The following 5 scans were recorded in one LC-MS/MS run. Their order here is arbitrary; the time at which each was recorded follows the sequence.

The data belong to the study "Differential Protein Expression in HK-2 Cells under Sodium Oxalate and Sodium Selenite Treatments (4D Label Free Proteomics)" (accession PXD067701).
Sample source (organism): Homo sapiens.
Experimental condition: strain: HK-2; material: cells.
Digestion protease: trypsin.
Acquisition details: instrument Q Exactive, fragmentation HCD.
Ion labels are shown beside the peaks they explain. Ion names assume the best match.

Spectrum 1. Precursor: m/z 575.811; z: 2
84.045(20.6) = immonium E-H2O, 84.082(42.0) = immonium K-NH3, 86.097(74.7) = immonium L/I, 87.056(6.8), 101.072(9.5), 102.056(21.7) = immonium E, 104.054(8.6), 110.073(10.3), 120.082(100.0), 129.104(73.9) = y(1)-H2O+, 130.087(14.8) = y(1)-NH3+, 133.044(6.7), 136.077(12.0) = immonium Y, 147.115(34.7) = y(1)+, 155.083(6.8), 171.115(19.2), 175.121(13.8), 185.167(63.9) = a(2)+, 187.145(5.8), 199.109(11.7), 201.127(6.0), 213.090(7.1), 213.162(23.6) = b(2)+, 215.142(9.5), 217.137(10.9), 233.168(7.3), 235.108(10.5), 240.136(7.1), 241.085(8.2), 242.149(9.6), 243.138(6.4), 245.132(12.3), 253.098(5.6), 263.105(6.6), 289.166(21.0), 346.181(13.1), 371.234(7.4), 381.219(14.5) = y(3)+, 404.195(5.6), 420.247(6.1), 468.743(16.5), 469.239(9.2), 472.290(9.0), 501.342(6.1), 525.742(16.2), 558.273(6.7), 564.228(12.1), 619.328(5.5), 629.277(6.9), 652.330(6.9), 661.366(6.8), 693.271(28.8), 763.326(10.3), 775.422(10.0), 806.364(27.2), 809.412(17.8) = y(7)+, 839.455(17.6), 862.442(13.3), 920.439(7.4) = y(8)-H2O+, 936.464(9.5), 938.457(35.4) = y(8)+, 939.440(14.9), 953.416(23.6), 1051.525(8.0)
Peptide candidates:
* VLEGEEIAYK (99%)
Recorded at 23.6 min

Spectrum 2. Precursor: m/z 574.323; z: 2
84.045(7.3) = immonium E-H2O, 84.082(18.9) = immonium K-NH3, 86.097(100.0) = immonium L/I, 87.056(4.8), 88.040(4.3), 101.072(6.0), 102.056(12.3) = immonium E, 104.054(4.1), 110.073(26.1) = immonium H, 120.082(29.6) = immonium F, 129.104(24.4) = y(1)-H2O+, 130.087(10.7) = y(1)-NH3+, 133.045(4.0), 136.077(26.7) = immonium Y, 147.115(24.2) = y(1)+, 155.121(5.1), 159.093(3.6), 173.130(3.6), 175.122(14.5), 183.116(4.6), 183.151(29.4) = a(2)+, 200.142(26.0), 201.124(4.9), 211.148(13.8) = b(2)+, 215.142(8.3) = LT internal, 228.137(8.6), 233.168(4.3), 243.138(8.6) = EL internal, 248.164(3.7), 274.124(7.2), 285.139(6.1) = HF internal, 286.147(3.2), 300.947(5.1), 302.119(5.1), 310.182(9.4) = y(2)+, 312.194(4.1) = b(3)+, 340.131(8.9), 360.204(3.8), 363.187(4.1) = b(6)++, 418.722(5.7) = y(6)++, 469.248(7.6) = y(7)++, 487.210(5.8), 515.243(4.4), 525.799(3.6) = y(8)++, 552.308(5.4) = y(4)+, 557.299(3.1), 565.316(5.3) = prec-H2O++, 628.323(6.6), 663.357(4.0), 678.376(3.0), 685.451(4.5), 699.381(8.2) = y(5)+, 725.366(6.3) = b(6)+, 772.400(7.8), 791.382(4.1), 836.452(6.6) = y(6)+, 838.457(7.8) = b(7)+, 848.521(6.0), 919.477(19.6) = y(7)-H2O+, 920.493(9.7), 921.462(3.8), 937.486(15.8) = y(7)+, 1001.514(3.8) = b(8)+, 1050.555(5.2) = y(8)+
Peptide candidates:
* PLTHFELYK (90%)
Recorded at 94.5 min

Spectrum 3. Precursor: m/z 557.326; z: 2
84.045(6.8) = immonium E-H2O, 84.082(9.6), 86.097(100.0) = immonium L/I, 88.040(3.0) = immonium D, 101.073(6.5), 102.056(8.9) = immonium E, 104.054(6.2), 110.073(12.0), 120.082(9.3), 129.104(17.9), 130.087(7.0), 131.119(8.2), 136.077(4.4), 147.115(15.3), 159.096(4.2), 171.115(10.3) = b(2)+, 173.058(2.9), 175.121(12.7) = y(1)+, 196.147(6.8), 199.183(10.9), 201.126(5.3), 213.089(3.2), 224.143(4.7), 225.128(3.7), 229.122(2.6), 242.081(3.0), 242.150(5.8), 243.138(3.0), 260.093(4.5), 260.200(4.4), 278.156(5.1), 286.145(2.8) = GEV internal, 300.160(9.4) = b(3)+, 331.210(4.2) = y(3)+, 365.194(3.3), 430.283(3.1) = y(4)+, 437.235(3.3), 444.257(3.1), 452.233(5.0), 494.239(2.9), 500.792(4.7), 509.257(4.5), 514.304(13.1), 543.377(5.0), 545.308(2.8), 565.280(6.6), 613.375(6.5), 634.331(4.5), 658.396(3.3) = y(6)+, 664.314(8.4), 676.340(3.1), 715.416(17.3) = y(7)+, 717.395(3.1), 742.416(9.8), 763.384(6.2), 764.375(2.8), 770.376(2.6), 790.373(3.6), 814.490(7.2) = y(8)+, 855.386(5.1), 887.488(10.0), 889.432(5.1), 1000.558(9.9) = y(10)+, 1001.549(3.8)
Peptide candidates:
* IGEVGDIVVGR (99%)
Recorded at 40.0 min

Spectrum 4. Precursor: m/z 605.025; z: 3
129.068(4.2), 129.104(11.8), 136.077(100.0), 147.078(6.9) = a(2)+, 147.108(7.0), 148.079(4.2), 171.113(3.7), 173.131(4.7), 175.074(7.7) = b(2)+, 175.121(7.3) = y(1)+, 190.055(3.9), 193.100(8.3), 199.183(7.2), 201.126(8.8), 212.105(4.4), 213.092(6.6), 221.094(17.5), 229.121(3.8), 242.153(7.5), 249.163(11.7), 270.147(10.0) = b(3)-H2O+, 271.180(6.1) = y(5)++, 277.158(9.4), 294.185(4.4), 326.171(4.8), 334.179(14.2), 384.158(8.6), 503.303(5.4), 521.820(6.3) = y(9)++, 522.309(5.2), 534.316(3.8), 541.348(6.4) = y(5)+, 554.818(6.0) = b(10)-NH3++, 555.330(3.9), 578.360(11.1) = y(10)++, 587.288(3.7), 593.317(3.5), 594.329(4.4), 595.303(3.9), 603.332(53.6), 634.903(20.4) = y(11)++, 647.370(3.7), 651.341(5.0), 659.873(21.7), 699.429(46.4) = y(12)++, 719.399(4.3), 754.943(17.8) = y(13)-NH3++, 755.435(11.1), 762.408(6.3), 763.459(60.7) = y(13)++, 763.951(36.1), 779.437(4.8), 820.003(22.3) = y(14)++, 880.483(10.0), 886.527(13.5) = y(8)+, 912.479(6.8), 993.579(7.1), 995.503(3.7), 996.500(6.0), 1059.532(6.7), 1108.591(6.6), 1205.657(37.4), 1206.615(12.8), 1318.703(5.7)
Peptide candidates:
* SSLQELLRPTFPGVIR (99%)
Recorded at 104.2 min

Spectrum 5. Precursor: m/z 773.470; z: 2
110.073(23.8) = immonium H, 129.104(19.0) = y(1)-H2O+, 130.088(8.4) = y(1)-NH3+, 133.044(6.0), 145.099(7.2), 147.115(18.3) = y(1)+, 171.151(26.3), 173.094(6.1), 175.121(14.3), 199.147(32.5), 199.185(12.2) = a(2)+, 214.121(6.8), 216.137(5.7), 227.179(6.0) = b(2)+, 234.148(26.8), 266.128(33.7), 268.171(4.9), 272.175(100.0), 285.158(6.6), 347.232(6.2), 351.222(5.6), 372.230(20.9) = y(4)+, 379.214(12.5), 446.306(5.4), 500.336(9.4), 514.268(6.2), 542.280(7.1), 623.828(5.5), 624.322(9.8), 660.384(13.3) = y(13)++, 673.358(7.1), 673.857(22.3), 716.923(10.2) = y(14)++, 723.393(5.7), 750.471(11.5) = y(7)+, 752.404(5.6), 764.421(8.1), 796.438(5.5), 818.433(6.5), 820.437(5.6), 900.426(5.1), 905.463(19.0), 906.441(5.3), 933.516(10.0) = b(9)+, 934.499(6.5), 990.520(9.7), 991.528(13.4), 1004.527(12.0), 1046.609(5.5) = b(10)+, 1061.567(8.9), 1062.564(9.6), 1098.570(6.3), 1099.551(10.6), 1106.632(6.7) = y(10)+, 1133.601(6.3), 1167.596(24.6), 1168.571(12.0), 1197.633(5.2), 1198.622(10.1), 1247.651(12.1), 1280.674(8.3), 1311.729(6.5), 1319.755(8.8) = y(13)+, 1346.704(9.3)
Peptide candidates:
* ILGGVDQIHIKPGAK (99%)
Recorded at 25.8 min